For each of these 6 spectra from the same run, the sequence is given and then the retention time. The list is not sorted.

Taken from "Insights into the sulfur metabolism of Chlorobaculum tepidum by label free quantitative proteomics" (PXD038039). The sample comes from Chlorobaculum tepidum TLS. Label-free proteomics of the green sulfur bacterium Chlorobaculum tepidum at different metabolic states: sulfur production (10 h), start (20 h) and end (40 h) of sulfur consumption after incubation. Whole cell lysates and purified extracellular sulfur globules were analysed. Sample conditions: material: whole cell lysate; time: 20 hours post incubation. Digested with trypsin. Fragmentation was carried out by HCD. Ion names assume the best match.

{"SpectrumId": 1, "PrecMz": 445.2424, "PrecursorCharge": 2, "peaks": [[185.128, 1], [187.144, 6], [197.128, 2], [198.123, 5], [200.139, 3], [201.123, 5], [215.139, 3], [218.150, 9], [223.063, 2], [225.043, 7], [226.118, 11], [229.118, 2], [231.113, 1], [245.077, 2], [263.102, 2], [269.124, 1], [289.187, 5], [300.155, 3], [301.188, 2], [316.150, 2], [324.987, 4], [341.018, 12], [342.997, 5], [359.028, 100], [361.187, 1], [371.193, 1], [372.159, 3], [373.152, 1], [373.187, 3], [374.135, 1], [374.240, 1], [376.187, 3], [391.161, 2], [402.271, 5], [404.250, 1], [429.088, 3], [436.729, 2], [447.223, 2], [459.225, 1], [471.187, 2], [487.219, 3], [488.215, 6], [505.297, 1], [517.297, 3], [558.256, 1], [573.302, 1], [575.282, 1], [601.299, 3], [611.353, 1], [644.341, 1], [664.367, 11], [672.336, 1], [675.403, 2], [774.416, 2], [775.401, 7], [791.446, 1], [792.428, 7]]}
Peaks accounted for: 218.150 y2, 289.187 y3, 402.271 y4, 517.297 y5, 664.367 y6, 792.428 y7, 226.118 b2, 373.187 b3, 488.215 b4, 601.299 b5, 672.336 b6, 200.139 y2-H2O, 201.123 y2-NH3, 774.416 y7-H2O, 775.401 y7-NH3, 471.187 b4-NH3, 198.123 a2, 573.302 a5, 644.341 a6, 436.729 precursor-NH3(2+), 300.155 int DLA, 371.193 int DLAA, 376.187 int FDL, 391.161 int QFD, 447.223 int FDLA
Match: PQFDLAAK
Confidence in the match: 99%
Close rivals: -
RT: 75.7 min

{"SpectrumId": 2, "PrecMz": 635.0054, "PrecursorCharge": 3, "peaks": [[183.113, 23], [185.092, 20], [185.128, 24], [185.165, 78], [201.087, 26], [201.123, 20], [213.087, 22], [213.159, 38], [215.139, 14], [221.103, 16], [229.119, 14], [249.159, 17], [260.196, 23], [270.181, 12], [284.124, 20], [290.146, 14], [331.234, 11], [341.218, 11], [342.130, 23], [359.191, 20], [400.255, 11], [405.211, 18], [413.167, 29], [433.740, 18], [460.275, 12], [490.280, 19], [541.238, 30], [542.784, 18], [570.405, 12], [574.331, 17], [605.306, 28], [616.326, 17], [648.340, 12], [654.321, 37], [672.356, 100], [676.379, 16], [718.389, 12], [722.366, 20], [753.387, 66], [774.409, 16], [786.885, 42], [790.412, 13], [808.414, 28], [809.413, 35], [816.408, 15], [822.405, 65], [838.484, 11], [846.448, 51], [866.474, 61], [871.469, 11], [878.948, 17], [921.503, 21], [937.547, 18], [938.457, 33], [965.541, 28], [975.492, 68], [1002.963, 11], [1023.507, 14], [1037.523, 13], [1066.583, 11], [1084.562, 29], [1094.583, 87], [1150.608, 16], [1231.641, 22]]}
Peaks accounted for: 260.196 y2, 331.234 y3, 460.275 y4, 672.356 y6, 809.413 y7, 405.211 y7(2+), 938.457 y8, 1037.523 y9, 1150.608 y10, 541.238 b5, 654.321 b6, 753.387 b7, 866.474 b8, 433.740 b8(2+), 965.541 b9, 1094.583 b10, 1231.641 b11, 616.326 b11(2+), 722.366 b13(2+), 786.885 b14(2+), 822.405 b15(2+), 878.948 b16(2+), 838.484 a8, 937.547 a9, 1066.583 a10, 185.092 int PD-CO, 185.128 int AL, 185.165 int LV-CO, 201.087 int EA, 201.123 int DL-CO, 213.087 int PD, 213.159 int LV, 229.119 int DL, 342.130 int PDE, 413.167 int PDEA
Match: GDRPDLVLVEHPDEALK
Confidence in the match: 90%
Close rivals: -
RT: 124.5 min

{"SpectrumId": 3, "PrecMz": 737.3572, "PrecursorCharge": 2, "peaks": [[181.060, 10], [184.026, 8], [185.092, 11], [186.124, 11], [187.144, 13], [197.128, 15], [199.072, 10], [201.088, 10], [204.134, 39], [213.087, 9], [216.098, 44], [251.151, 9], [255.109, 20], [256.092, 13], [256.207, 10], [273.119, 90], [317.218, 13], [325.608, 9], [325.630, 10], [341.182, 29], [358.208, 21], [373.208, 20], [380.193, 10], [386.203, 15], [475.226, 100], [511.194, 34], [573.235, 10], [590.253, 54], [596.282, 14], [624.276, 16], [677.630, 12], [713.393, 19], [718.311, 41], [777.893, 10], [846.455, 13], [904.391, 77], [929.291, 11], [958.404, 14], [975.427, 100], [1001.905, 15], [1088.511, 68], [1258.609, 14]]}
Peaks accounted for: 475.226 y4, 590.253 y5, 718.311 y6, 904.391 y7, 975.427 y8, 1088.511 y9, 1258.609 y11, 216.098 b2, 273.119 b3, 386.203 b4, 958.404 y8-NH3, 199.072 b2-NH3, 255.109 b3-H2O, 256.092 b3-NH3, 358.208 a4
Match: TNGLLAWQN(deam)GNER
Confidence in the match: 99%
Close rivals: -
RT: 100.9 min

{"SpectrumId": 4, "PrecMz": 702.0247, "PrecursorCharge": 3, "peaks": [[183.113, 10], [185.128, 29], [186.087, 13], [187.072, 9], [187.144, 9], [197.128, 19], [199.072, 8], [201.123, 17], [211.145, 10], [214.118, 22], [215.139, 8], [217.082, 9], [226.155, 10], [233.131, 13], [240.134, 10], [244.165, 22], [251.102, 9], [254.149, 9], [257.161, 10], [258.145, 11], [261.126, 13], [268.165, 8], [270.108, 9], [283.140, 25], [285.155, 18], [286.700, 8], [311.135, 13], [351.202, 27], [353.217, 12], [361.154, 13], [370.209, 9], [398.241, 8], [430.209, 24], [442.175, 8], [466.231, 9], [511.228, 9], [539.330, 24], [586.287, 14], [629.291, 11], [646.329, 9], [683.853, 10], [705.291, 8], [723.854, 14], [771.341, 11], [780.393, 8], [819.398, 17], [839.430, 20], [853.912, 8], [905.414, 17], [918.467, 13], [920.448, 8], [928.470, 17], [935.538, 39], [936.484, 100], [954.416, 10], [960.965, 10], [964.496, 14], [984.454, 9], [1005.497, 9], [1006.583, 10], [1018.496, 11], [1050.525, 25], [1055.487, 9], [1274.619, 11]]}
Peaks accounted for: 351.202 y3, 466.231 y4, 629.291 y5, 839.430 y7, 936.484 y8, 1050.525 y9, 1274.619 y11, 723.854 y13(2+), 780.393 y14(2+), 853.912 y15(2+), 185.128 b2, 398.241 b5, 186.087 int AGG, 214.118 int GGV, 285.155 int AGGV, 361.154 int GGVM(ox), 586.287 int PPIYN(deam)
Match: LAGGVM(ox)ITASHNPPIYN(deam)GFK
Confidence in the match: 99%
Close rivals: -
RT: 116.5 min

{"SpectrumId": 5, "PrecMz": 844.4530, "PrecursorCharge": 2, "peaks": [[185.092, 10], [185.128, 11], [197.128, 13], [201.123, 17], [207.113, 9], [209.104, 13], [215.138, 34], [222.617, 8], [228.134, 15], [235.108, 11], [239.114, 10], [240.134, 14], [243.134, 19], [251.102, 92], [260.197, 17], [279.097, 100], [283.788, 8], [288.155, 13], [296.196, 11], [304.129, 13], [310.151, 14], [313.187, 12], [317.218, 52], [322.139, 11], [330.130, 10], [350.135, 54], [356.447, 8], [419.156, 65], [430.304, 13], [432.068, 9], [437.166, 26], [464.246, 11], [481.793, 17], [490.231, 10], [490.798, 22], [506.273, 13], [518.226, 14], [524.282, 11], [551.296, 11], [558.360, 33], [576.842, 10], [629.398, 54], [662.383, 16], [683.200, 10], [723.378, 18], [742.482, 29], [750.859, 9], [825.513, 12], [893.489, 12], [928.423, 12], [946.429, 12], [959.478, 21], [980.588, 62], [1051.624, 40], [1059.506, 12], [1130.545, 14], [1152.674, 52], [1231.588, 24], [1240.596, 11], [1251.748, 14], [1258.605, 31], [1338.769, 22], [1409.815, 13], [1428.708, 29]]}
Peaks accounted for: 260.197 y2, 317.218 y3, 430.304 y4, 558.360 y6, 629.398 y7, 742.482 y8, 980.588 y10, 490.798 y10(2+), 1051.624 y11, 1152.674 y12, 576.842 y12(2+), 1251.748 y13, 1338.769 y14, 1409.815 y15, 279.097 b2, 350.135 b3, 437.166 b4, 946.429 b9, 1059.506 b10, 1130.545 b11, 1258.605 b13, 1428.708 b15, 825.513 y9-H2O, 481.793 y10-H2O(2+), 419.156 b4-H2O, 518.226 b5-H2O, 928.423 b9-H2O, 1240.596 b13-H2O, 251.102 a2, 322.139 a3, 185.128 int IA, 197.128 int TI-H2O, 201.123 int VT, 207.113 int YA-CO, 209.104 int AH, 215.138 int TI, 235.108 int YA, 239.114 int HT, 288.155 int SVT, 310.151 int TAH, 313.187 int IAGA
Match: DYASVTAHTIAGAIGIK
Confidence in the match: 99%
Close rivals: -
RT: 146.9 min

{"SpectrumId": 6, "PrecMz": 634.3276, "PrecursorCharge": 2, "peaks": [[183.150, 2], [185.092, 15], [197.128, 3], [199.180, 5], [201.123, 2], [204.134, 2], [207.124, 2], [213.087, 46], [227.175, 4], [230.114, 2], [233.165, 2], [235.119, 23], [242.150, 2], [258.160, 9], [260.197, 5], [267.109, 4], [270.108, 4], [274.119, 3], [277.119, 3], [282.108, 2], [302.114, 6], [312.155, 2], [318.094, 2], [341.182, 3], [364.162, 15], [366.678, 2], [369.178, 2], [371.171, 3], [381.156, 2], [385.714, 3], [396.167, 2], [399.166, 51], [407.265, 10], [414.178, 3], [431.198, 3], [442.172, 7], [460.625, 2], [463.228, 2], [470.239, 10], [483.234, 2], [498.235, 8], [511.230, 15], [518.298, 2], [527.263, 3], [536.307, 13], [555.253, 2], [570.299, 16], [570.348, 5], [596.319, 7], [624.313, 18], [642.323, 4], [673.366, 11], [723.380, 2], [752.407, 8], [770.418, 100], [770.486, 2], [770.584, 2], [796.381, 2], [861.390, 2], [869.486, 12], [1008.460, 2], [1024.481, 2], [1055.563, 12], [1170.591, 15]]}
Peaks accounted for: 260.197 y2, 407.265 y3, 536.307 y4, 673.366 y5, 770.418 y6, 385.714 y6(2+), 869.486 y7, 1055.563 y8, 1170.591 y9, 213.087 b2, 399.166 b3, 498.235 b4, 366.678 b6(2+), 861.390 b7, 431.198 b7(2+), 1008.460 b8, 518.298 y4-H2O, 752.407 y6-H2O, 381.156 b3-H2O, 185.092 a2, 371.171 a3, 470.239 a4, 197.128 int VP, 207.124 int PH-CO, 235.119 int PH, 267.109 int HE, 274.119 int DW-CO, 277.119 int EF, 302.114 int DW, 364.162 int PHE, 396.167 int HEF-H2O, 414.178 int HEF, 463.228 int VPHE, 511.230 int PHEF, 527.263 int HEFL, 624.313 int PHEFL
Match: PDWVPHEFLK
Confidence in the match: 99%
Close rivals: -
RT: 170.8 min